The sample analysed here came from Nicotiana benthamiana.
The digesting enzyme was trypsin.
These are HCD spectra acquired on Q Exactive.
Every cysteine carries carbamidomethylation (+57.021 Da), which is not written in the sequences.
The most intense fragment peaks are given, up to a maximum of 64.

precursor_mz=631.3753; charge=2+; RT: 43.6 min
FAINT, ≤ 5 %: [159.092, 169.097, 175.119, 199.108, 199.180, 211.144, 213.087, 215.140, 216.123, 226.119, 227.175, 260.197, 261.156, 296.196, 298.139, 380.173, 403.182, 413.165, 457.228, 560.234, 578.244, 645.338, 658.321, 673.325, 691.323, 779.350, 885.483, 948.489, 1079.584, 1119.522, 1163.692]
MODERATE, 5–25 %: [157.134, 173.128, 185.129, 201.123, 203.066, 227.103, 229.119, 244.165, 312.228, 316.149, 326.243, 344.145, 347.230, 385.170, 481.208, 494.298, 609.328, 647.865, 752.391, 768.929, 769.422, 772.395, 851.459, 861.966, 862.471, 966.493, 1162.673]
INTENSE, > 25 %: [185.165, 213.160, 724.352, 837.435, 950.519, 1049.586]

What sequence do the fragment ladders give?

With a charge of 2+, the precursor at m/z 631.3753 amounts to 1260.736 Da as a neutral molecule.

y series, C-terminal residue first, counted from water plus a proton (19.018):
y2 260.197: +241.179 = a gap (could be K + L/I, in either order)
y3 347.230: +87.033 = S
y4 494.298: +147.068 = F
y5 609.328: +115.030 = D
y6 724.352: +115.024 = D
y7 837.435: +113.083 = L/I
y8 950.519: +113.084 = L/I
y9 1049.586: +99.067 = V
y10 1162.673: +113.087 = L/I
Interval from the last y ion to the full peptide (MH+): 99.07 = V

The b series goes from the N-terminus, and its starting value is a proton (1.007):
b2 213.160: +212.153 = a gap (could be L/I + V, in either order)
b3 312.228: +99.068 = V

From these steps alone: VLVLLDDFS<241.179>. Leu and Ile weigh the same, so both are written L.

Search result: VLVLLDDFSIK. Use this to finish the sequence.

- IK: calculated 241.179, observed 241.179
Calculated mass 1260.733 Da; observed 1260.736 Da.

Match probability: 99%
Marked peaks:
mz,ion
173.128,int. SI-CO
185.165,a(2)+
199.180,int. LL-CO
201.123,int. SI
213.160,b(2)+
227.175,int. LL
229.119,int. LD
260.197,y(2)+
312.228,b(3)+
326.243,int. LVL
344.145,int. LDD
347.230,y(3)+
457.228,int. LLDD
494.298,y(4)+
609.328,y(5)+
724.352,y(6)+
837.435,y(7)+
950.519,y(8)+
1049.586,y(9)+
1162.673,y(10)+